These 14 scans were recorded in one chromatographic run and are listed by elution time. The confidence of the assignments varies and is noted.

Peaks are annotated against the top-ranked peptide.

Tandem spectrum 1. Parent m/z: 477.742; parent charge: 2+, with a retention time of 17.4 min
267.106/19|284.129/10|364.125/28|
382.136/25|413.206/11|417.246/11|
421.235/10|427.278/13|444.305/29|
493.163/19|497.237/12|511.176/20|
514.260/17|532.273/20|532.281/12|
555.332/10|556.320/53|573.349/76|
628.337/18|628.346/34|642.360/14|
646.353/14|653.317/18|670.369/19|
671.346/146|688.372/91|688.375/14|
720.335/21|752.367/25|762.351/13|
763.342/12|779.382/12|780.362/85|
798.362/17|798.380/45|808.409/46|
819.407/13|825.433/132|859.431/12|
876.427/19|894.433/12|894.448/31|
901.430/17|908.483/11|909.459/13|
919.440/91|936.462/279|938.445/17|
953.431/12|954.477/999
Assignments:
444.305 y3
573.349 y4
688.375 y5
825.433 y6
267.106 b2
382.136 b3
511.176 b4
780.362 b6
427.278 y3-NH3
555.332 y4-H2O
556.320 y4-NH3
670.369 y5-H2O
671.346 y5-NH3
808.409 y6-NH3
364.125 b3-H2O
493.163 b4-H2O
762.351 b6-H2O
763.342 b6-NH3
752.367 a6
954.477 p
514.260 DELR internal
Ranking:
1. EHDELRR (confidence 99%)
Chemical formula: C38H63N15O14
Calculated mass: 953.4679 Da
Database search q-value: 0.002
Stretches of unproven order: L5-R6

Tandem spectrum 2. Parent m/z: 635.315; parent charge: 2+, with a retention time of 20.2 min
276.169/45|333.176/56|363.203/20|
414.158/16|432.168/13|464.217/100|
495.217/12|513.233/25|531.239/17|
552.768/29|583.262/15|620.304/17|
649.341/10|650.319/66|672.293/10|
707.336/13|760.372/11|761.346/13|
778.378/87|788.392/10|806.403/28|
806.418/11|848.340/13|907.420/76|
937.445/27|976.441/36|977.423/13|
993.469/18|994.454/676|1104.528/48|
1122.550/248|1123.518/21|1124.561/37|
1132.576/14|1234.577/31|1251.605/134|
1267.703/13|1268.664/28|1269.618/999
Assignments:
333.176 y3
464.217 y4
650.319 y6
778.378 y7
907.420 y8
1122.550 y10
276.169 b2
363.203 b3
620.304 b5
707.336 b6
806.403 b7
937.445 b8
1123.518 b10
760.372 y7-H2O
761.346 y7-NH3
1104.528 y10-H2O
552.768 y10-H2O^2
788.392 b7-H2O
1269.618 p
Ranking:
1. FKSEQSVMGQ[Deamidated]K (confidence 99%)
Chemical formula: C54H88N14O19S
Calculated mass: 1268.6071 Da
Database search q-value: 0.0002
Stretches of unproven order: G9-Q10

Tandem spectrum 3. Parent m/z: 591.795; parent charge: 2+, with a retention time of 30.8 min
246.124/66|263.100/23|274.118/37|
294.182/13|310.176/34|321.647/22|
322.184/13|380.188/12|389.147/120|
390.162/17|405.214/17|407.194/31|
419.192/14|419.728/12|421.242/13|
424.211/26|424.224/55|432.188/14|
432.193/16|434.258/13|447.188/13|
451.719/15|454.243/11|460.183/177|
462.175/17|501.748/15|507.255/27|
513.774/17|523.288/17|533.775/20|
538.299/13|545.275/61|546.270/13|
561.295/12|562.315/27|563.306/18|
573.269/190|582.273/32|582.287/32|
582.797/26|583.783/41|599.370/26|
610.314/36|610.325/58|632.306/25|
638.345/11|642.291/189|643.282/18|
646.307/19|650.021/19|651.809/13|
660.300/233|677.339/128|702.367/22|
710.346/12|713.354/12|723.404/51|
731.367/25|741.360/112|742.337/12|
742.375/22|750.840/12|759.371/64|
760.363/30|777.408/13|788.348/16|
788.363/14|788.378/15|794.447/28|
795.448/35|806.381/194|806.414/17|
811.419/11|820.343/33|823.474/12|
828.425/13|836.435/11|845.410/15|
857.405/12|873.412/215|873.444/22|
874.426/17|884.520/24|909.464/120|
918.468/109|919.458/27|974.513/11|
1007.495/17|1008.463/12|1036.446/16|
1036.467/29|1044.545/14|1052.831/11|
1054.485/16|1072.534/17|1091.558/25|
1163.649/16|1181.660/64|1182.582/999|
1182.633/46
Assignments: nothing assigned
Ranking: unassigned

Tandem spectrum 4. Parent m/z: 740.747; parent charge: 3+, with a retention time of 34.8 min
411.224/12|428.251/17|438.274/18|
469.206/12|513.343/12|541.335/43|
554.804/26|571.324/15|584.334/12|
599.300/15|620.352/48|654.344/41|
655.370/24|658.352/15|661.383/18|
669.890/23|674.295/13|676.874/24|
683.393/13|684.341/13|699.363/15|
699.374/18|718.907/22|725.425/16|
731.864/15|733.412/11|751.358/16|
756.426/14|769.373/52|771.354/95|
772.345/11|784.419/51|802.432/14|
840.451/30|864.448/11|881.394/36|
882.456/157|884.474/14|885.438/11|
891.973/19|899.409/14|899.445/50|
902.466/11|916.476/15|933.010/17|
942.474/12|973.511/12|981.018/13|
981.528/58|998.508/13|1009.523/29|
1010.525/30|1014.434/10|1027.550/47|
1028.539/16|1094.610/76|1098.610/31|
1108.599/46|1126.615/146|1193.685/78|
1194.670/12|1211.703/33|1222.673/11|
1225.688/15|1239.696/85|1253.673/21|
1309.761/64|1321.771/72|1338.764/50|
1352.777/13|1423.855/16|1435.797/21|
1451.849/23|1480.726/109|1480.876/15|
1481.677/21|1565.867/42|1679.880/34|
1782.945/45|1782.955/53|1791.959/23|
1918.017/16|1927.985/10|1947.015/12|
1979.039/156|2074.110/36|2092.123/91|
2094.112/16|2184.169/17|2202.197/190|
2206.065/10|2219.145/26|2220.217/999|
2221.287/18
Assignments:
411.224 y3
884.474 y8
981.528 y9
1094.610 y10
2092.123 y19
998.508 b9
1126.615 b10
1239.696 b11
620.352 b11^2
725.425 b13^2
2074.110 b19
1108.599 b10-H2O
554.804 b10-H2O^2
1222.673 b11-NH3
1028.539 b19-H2O^2
1098.610 a10
2220.217 p
Ranking:
1. KELILNDGN[Deamidated]KIPLVGFGTYK (confidence 35%)
2. KELILN[Deamidated]DGNKIPLVGFGTYK (confidence 15%)
3. none of these (confidence 50%)
The doubt is over which residue is modified.

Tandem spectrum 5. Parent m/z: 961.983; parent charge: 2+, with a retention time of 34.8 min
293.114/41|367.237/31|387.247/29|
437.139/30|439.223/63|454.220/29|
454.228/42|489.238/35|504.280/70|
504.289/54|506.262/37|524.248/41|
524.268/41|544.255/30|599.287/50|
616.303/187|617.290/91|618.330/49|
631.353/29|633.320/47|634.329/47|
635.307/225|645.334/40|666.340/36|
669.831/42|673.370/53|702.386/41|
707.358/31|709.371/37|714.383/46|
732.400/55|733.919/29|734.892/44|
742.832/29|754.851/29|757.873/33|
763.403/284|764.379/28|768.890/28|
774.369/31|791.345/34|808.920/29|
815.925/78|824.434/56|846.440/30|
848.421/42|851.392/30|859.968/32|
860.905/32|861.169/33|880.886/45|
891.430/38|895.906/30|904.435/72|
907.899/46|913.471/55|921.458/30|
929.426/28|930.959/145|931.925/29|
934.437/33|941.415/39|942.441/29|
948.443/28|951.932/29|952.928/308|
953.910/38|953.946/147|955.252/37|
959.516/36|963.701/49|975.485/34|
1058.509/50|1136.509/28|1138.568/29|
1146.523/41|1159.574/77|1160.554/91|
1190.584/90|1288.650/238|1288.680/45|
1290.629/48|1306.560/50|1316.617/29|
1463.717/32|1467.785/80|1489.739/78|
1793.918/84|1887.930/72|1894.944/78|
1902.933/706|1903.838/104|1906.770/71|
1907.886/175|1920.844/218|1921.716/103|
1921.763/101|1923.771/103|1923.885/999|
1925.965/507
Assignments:
439.223 y3
666.340 y5
763.403 y6
1290.629 y11
1793.918 y15
504.280 b4
633.320 b5
732.400 b6
846.440 b7
975.485 b8
1160.554 b10
616.303 b5-NH3
714.383 b6-H2O
Ranking:
1. EFKVEVNQ[Deamidated]GQPQVEYK (confidence 55%)
2. none of these (confidence 45%)

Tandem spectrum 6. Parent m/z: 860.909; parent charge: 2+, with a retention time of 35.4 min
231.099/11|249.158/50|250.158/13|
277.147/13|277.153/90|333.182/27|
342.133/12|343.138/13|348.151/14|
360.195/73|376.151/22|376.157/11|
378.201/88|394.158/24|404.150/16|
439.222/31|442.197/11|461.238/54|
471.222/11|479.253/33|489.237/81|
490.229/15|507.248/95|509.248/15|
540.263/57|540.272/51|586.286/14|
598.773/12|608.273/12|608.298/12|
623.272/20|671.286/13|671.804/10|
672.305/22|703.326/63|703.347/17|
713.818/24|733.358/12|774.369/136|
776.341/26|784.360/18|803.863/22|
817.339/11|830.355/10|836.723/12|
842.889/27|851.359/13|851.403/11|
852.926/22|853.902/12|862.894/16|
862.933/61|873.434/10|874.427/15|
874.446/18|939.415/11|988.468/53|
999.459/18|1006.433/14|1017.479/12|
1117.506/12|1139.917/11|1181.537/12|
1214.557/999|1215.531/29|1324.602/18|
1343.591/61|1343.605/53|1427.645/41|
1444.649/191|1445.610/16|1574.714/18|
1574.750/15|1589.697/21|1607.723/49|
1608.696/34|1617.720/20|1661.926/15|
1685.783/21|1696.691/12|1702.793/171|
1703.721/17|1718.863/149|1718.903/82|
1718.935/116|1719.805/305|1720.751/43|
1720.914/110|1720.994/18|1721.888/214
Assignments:
439.222 y3
540.263 y4
703.326 y5
774.369 y6
873.434 y7
988.468 y8
1117.506 y9
1214.557 y10
1343.605 y11
672.305 y11^2
1444.649 y12
1607.723 y13
277.153 b2
378.201 b3
507.248 b4
1181.537 b10
1574.714 b13
598.773 y10-H2O^2
713.818 y12-H2O^2
1589.697 y13-H2O
360.195 b3-H2O
489.237 b4-H2O
586.286 b5-H2O
830.355 b7-H2O
1427.645 b12-H2O
249.158 a2
479.253 a4
231.099 TQ[Deamidated] internal
376.151 YTQ[Deamidated]-H2O internal
394.158 YTQ[Deamidated] internal
Ranking:
1. LYTQ[Deamidated]PEDVAYTYEK (confidence 99%)
Chemical formula: C79H113N15O28
Calculated mass: 1719.7879 Da
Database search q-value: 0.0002
Stretches of unproven order: Y12-E13

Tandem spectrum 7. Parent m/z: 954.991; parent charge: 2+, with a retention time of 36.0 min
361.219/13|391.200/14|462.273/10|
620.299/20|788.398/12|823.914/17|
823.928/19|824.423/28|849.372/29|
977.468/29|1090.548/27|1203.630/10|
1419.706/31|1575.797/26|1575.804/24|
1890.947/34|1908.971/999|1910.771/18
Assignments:
361.219 y3
620.299 y6
849.372 y8
977.468 y9
1090.548 y10
1203.630 y11
1419.706 y13
1575.797 y15
788.398 y15^2
823.914 y16^2
391.200 b4
1908.971 p
Ranking:
1. YVAGVTDIIKNN[Deamidated]SGDSVR (confidence 50%)
2. YVAGVTDIIKN[Deamidated]NSGDSVR (confidence 50%)
The doubt is over which residue is modified.

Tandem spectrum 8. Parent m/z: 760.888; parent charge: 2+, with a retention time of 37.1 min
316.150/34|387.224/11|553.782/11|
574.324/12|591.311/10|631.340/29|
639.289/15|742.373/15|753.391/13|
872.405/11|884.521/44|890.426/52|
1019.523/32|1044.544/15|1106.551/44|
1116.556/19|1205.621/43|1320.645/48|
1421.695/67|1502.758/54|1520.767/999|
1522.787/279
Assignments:
574.324 y5
631.340 y6
1019.523 y9
1106.551 y10
553.782 y10^2
1205.621 y11
1320.645 y12
1421.695 y13
316.150 b3
890.426 b8
1520.767 p
Ranking:
1. VTDVSKEMGGIQEK (confidence 99%)
Chemical formula: C63H109N17O24S
Calculated mass: 1519.7552 Da
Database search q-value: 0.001
Stretches of unproven order: K6-M8, G10-K14

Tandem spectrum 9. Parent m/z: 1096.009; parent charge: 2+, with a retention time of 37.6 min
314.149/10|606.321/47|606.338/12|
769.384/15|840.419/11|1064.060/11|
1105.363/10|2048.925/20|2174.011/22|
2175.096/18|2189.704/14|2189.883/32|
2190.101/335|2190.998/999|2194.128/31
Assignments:
606.321 y5
769.384 y6
840.419 y7
2048.925 y18
Ranking:
1. AAGNEN[Deamidated]EDVAEHLAYPTNFK (confidence 40%)
2. AAGNENEDVAEHLAYPTNFK via the M+1 peak (confidence 25%)
3. AAGN[Deamidated]ENEDVAEHLAYPTNFK (confidence 10%)
4. none of these (confidence 25%)

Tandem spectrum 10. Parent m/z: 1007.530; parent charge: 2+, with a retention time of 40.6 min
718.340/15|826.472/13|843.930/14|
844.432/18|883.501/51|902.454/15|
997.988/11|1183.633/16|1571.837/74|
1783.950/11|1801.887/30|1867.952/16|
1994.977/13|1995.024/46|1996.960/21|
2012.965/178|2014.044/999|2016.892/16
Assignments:
826.472 y7
883.501 y8
1183.633 y10
1571.837 y14
843.930 y15^2
1801.887 y16
718.340 b7
1867.952 b17
2014.044 p
844.432 y15^2 isotope
Ranking:
1. VIDN[Deamidated]GFAIYHGPINQNLK (confidence 90%)
Chemical formula: C92H140N24O27
Calculated mass: 2013.0320 Da
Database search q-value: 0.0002
Stretches of unproven order: V1-I2, G5-A7, Y9-H10, P12-L17

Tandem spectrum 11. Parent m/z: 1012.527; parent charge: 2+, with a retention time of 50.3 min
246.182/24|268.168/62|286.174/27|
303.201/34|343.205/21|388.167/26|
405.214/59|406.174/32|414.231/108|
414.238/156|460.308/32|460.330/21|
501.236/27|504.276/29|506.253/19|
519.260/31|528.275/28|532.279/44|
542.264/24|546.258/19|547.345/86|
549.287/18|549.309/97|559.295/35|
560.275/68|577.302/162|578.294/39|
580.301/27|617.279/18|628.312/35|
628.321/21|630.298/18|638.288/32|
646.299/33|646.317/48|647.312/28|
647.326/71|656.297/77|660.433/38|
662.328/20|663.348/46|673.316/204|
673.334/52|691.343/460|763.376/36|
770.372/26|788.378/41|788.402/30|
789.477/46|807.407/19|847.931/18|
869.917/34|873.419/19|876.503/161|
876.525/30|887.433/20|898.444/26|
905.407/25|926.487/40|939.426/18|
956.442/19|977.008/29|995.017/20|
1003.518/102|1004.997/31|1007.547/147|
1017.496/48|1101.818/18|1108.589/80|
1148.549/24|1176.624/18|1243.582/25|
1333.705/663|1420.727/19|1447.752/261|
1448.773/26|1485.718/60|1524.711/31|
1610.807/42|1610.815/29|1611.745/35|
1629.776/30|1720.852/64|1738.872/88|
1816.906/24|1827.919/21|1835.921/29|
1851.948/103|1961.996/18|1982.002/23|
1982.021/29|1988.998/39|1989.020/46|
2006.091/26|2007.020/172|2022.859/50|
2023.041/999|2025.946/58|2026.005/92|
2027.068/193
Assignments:
246.182 y2
460.308 y4
547.345 y5
660.433 y6
789.477 y7
876.503 y8
1007.547 y9
504.276 y9^2
1108.589 y10
1333.705 y12
1447.752 y13
1610.807 y14
1738.872 y15
1851.948 y16
926.487 y16^2
977.008 y17^2
286.174 b3
414.238 b4
577.302 b5
691.343 b6
788.402 b7
1017.496 b9
1148.549 b10
1720.852 y15-H2O
268.168 b3-H2O
559.295 b5-H2O
560.275 b5-NH3
673.334 b6-H2O
770.372 b7-H2O
898.444 b8-H2O
549.309 a5
663.348 a6
1003.518 p-H2O^2
405.214 LQY internal
406.174 QYN internal
519.260 LQYN internal
Ranking:
1. ATLQYNPQTMSELSTLVK (confidence 99%)
Chemical formula: C88H146N22O30S
Calculated mass: 2023.0296 Da
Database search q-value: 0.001
Stretches of unproven order: T15-L16, V17-K18

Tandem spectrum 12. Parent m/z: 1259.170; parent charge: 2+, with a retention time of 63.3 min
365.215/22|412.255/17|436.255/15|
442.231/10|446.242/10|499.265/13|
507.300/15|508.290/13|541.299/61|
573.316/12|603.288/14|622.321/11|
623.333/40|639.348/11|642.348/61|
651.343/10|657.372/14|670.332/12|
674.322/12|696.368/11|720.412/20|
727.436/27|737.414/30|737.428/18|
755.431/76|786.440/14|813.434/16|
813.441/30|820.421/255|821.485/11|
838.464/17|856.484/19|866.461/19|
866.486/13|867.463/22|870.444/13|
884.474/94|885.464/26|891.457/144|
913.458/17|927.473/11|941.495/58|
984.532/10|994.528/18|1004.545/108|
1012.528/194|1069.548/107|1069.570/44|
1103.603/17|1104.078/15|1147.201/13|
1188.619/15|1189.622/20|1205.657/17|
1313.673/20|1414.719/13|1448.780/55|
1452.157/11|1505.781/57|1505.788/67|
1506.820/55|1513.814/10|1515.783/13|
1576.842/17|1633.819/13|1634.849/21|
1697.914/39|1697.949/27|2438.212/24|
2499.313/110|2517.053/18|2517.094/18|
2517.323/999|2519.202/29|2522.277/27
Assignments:
365.215 y3
436.255 y4
507.300 y5
622.321 y6
820.421 y8
891.457 y9
1004.545 y10
1103.603 y11
1448.780 y14
1505.788 y15
1576.842 y16
412.255 b5
541.299 b6
642.348 b7
755.431 b8
884.474 b9
941.495 b10
1012.528 b11
1069.548 b12
1313.673 b14
1414.719 b15
1697.914 b18
737.414 b8-H2O
866.461 b9-H2O
994.528 b11-H2O
727.436 a8
856.484 a9
984.532 a11
2517.323 p
Ranking:
1. AAGLVETLQ[Deamidated]GAGPFTVLAPTDAAFAK (confidence 99%)
Chemical formula: C115H181N27O36
Calculated mass: 2516.3163 Da
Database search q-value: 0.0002
Stretches of unproven order: A1-V5, P13-F14, P19-T20, F24-K26

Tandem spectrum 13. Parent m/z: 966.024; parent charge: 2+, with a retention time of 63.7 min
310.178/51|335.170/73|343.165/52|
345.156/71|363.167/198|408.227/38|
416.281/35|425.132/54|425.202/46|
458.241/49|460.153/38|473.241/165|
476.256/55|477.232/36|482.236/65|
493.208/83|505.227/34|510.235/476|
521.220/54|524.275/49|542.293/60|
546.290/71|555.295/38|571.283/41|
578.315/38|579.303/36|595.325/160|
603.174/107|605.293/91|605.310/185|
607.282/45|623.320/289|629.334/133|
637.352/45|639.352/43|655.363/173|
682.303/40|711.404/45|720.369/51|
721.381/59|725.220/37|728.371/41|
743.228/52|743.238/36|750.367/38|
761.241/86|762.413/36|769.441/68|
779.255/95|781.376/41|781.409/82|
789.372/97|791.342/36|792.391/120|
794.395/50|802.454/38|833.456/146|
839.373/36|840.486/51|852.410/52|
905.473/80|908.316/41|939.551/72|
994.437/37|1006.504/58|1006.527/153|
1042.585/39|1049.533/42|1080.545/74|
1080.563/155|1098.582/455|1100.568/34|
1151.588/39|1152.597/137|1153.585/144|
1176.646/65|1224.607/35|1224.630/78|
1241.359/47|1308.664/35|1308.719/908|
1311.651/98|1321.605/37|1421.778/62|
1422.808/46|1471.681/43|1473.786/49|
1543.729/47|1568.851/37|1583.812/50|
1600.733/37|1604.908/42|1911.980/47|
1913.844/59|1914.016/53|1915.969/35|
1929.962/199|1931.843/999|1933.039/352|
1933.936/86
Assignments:
546.290 y5
789.372 y7
1098.582 y10
1308.719 y12
711.404 y13^2
363.167 b3
510.235 b4
623.320 b5
720.369 b6
833.456 b7
1080.563 y10-H2O
345.156 b3-H2O
493.208 b4-NH3
605.310 b5-H2O
335.170 a3
595.325 a5
343.165 VQN[Deamidated] internal
408.227 FFL internal
Ranking:
1. NTFFLPIPLVQN[Deamidated]GNDLK (confidence 65%)
2. NTFFLPIPLVQ[Deamidated]NGNDLK (confidence 25%)
The doubt is over which residue is modified.

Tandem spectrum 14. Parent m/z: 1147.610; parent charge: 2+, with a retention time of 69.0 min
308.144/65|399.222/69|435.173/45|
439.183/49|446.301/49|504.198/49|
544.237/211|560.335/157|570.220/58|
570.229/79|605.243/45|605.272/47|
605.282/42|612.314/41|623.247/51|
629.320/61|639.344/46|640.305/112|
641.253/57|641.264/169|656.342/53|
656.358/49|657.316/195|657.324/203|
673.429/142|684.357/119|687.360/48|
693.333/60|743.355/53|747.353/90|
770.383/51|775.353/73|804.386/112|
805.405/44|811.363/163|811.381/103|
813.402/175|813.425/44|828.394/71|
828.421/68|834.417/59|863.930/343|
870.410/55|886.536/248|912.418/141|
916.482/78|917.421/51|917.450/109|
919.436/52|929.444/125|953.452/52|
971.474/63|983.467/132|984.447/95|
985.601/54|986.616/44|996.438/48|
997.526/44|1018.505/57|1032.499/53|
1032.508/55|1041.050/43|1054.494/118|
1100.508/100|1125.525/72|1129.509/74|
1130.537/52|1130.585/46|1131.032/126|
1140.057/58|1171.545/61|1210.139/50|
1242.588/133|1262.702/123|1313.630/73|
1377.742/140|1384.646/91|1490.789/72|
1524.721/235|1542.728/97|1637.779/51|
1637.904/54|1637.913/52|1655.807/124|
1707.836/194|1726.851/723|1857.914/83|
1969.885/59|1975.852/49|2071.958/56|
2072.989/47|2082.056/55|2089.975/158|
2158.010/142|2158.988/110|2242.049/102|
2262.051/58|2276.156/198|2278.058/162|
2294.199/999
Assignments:
446.301 y4
560.335 y5
673.429 y6
886.536 y8
985.601 y9
1262.702 y11
1377.742 y12
1637.904 y14
997.526 y17^2
1041.050 y18^2
544.237 b5
657.324 b6
804.386 b7
1032.499 b9
640.305 b6-NH3
1129.509 b10-NH3
2294.199 p
Ranking:
1. NVSN[Deamidated]QIFLDNYVNVLNSLVK (confidence 45%)
2. NVSNQ[Deamidated]IFLDNYVNVLNSLVK (confidence 40%)
3. N[Deamidated]VSNQIFLDNYVNVLNSLVK (confidence 10%)
The doubt is over which residue is modified.

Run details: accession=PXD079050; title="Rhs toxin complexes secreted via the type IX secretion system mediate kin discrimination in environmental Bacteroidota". Origin (species): Chryseobacterium nematophagum. Sample conditions: material: culture supernatant (secreted proteins); time: overnight culture; extract: TCA precipitation. Enzyme used for proteolysis: trypsin. The spectra were recorded on timsTOF HT.